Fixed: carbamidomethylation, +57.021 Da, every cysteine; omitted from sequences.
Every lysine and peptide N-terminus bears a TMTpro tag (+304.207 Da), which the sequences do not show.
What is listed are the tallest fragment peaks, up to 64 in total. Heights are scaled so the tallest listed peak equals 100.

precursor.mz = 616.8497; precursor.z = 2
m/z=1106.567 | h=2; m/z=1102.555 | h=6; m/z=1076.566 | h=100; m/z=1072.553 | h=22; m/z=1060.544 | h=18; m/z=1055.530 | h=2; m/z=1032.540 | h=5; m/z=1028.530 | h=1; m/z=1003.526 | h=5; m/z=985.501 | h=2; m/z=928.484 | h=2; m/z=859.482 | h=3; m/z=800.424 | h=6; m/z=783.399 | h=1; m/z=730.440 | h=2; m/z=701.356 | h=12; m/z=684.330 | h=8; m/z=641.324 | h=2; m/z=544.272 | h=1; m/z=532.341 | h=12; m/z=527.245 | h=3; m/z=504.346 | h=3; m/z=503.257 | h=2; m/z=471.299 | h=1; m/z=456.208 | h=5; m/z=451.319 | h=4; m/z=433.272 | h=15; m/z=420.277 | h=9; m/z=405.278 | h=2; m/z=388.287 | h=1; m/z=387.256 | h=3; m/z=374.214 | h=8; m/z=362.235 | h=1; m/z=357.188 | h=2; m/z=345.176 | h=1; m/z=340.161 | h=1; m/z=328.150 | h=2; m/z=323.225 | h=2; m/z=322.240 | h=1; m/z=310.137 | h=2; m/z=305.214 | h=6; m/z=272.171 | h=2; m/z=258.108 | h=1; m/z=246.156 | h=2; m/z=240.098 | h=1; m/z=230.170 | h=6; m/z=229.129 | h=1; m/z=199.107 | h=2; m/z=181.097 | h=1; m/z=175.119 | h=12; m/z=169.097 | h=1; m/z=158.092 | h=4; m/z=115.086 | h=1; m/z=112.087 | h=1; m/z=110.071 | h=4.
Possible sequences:
* QVPTEQAR (99%)
Modifications: only the fixed ones
Theoretical neutral mass: 1231.6845 Da
Precursor error: +0.2 ppm
Organism: Mus musculus
Precursor neutral mass: 1231.685 Da
Labelled peaks:
| m/z | ion |
|---|---|
| 175.119 | y1 |
| 246.156 | y2 |
| 374.214 | y3 |
| 503.257 | y4 |
| 701.356 | y6 |
| 800.424 | y7 |
| 433.272 | b1 |
| 532.341 | b2 |
| 730.440 | b4 |
| 859.482 | b5 |
| 158.092 | y1-NH3 |
| 229.129 | y2-NH3 |
| 357.188 | y3-NH3 |
| 684.330 | y6-NH3 |
| 783.399 | y7-NH3 |
| 405.278 | a1 |
| 504.346 | a2 |
| 310.137 | internal PTE-H2O |
| 328.150 | internal PTE |
| 456.208 | internal PTEQ |
| 527.245 | internal PTEQA |
| 112.087 | imm. R-NH3 |
| 305.214 | tag ion |

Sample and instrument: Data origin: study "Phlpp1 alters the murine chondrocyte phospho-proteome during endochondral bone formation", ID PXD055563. The biological material was derived from Mus musculus. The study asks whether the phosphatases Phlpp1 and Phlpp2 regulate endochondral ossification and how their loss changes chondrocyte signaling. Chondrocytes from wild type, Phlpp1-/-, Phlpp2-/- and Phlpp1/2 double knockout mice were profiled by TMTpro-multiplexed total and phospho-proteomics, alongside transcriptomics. Sample details: material: chondrocytes; extract: total protein (unenriched); fraction: 05. Digestion: trypsin. The peptides were measured on Orbitrap Fusion Lumos.